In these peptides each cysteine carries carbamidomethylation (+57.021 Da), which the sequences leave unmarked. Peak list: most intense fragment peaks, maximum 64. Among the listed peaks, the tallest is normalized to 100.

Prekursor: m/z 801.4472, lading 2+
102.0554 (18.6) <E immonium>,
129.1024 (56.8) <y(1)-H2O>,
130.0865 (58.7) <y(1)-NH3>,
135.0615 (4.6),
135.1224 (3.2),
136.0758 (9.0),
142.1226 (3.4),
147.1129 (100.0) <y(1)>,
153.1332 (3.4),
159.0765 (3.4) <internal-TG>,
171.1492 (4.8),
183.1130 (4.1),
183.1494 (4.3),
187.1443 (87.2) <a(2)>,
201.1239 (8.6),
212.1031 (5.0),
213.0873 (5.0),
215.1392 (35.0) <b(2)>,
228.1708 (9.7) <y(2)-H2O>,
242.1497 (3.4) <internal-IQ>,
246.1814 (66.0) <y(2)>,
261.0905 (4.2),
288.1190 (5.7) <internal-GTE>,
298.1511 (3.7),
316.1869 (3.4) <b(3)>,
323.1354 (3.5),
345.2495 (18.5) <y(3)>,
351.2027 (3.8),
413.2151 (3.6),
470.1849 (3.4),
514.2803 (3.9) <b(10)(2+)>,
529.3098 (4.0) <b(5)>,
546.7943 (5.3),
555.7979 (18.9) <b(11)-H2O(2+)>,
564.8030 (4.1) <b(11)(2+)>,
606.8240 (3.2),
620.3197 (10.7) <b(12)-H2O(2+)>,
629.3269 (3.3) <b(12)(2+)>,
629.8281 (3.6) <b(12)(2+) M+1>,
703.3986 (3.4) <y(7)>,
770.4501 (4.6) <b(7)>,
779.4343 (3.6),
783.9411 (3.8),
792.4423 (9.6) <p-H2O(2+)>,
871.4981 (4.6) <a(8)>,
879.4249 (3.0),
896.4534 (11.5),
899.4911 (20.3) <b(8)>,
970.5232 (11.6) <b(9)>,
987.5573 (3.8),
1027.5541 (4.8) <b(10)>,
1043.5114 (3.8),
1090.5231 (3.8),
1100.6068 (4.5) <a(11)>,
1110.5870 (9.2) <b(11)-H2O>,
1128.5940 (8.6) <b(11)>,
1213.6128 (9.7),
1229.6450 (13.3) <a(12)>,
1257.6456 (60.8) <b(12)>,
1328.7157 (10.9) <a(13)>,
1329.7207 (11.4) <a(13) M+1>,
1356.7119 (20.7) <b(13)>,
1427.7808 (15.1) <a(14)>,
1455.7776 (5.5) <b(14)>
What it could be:
1. TLTGRIQEAGTEVVK: 0.99
PTMs: none | Elemental formula: C68H120N20O24 | Protein's organism: Mus musculus | Neutral mass: 1600.880 Da | Specificity: one end was not made by the enzyme

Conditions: The analysed material came from Mus musculus. The peptides result from digestion with trypsin. Method used for fragmentation: HCD.